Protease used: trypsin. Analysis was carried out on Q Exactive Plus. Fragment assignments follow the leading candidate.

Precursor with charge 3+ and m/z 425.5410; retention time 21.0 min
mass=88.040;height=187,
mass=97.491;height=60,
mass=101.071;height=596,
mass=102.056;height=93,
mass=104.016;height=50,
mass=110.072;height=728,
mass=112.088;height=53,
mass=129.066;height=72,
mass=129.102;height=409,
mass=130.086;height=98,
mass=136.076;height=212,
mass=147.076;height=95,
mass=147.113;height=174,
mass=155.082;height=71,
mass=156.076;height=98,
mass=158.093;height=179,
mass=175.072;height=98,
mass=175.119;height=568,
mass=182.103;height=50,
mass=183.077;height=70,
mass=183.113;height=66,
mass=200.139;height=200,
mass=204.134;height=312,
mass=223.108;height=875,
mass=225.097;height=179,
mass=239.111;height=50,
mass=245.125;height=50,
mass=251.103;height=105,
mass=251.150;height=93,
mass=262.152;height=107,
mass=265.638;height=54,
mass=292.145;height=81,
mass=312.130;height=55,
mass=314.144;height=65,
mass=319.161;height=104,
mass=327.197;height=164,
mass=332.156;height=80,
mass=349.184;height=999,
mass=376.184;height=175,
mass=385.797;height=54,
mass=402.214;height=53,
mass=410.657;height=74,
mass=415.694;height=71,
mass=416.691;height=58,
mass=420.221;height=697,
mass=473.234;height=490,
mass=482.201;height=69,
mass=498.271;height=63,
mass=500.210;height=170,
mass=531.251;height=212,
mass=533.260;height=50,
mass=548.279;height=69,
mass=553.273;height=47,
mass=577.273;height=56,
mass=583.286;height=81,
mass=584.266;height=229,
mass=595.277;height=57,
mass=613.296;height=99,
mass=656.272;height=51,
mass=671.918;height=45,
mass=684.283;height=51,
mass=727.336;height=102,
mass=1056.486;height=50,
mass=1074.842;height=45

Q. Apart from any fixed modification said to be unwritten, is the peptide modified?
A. No, nothing to report.

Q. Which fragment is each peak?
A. 101.071 Q immonium; 110.072 H immonium; 112.088 R-NH3 immonium; 147.076 a2; 158.093 y1-NH3; 175.072 b2; 175.119 y1; 225.097 internal SH; 245.125 y2-NH3; 262.152 y2; 265.638 y5-H2O(2+); 312.130 internal SSH; 314.144 internal NQA; 332.156 y3-NH3; 349.184 y3; 402.214 y4-H2O; 420.221 y4; 482.201 b5-H2O; 500.210 b5; 531.251 y5-NH3; 548.279 y5; 613.296 b6; 727.336 b7

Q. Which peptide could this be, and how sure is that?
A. SSSHTLNQASSR
Probability: 0.99

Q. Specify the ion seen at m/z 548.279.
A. mz=548.279; ion=y5; description=the last 5 residues (QASSR), charge 1+